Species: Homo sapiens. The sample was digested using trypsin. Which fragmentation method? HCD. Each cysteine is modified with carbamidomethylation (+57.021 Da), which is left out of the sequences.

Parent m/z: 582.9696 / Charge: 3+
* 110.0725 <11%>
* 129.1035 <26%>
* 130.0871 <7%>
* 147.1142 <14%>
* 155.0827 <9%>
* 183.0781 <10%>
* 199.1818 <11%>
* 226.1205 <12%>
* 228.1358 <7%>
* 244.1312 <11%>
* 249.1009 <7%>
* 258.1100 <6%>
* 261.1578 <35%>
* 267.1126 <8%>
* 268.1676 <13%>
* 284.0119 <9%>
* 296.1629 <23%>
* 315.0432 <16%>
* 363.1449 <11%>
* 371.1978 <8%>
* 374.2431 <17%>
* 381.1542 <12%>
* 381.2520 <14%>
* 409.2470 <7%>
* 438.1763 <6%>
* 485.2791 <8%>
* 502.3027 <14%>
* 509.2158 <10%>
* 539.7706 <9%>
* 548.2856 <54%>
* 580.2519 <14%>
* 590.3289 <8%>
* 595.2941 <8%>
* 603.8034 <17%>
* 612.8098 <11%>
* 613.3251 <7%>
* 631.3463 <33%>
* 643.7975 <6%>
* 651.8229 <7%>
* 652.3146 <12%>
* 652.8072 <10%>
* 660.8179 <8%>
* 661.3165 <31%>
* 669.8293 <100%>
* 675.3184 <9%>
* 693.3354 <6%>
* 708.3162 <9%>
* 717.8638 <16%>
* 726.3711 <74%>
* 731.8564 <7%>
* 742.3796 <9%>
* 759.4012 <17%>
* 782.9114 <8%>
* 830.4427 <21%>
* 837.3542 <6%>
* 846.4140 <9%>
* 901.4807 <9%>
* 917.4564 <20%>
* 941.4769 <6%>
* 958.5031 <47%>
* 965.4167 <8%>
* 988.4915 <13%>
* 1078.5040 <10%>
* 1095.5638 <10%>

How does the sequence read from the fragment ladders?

For the precursor at m/z 582.9696 in charge state 3+, the neutral mass is 1745.887 Da.

Reading the y ions from the C-terminus, with water plus a proton (19.018) as the start:
y1 147.1142: +128.0964 = K
y2 261.1578: +114.0436 = N
y3 374.2431: +113.0853 = L/I
y4 502.3027: +128.0596 = Q
y5 631.3463: +129.0436 = E
y6 759.4012: +128.0549 = Q
y7 830.4427: +71.0415 = A
y8 901.4807: +71.0380 = A
y9 958.5031: +57.0224 = G
y10 1095.5638: +137.0607 = H
Interval from the last y ion to the full peptide (MH+): 651.33 = an unresolved gap

We read the b series from the N-terminus, starting from a proton (1.007):
b? 183.0781: +182.0708 = an unresolved gap
b? 296.1629: +113.0848 = L/I
b? 409.2470: +113.0841 = L/I
b? 846.4140: +437.1670 = an unresolved gap
b? 917.4564: +71.0424 = A
b? 988.4915: +71.0351 = A

Given the precursor mass, the b ion at 409.2470 and the y ion at 1095.5638 break bonds that are 243.09 apart: a gap (could be D + Q, or E + N, or G + W, in either order)

These singly charged ions give only part of the sequence: [182.0708 Da]LL[243.09 Da]HGAAQEQLNK. L is written for L/I.

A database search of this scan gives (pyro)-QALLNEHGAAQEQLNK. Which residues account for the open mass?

- (pyro)-QA: calculated 182.069, observed 182.0708
- NE: calculated 243.086, observed 243.09
Total: 1745.870 Da calculated, 1745.887 Da from the precursor.

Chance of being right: 0.99
Fragment annotation: 147.1142 is y1 | 261.1578 is y2 | 374.2431 is y3 | 502.3027 is y4 | 631.3463 is y5 | 759.4012 is y6 | 830.4427 is y7 | 901.4807 is y8 | 958.5031 is y9 | 1095.5638 is y10 | 548.2856 is y10 2+ | 612.8098 is y11 2+ | 669.8293 is y12 2+ | 726.3711 is y13 2+ | 782.9114 is y14 2+ | 183.0781 is b2 | 296.1629 is b3 | 409.2470 is b4 | 846.4140 is b8 | 917.4564 is b9 | 988.4915 is b10 | 129.1035 is y1-H2O | 130.0871 is y1-NH3 | 244.1312 is y2-NH3 | 485.2791 is y4-NH3 | 742.3796 is y6-NH3 | 371.1978 is y6-H2O 2+ | 941.4769 is y9-NH3 | 539.7706 is y10-NH3 2+ | 603.8034 is y11-H2O 2+ | 660.8179 is y12-H2O 2+ | 661.3165 is y12-NH3 2+ | 717.8638 is y13-NH3 2+ | 155.0827 is a2 | 268.1676 is a3 | 381.2520 is a4 | 228.1358 is int(LN) | 249.1009 is int(EH-H2O) | 258.1100 is int(QE) | 267.1126 is int(EH) | 363.1449 is int(NEH-H2O) | 381.1542 is int(NEH) | 438.1763 is int(NEHG) | 110.0725 is H immonium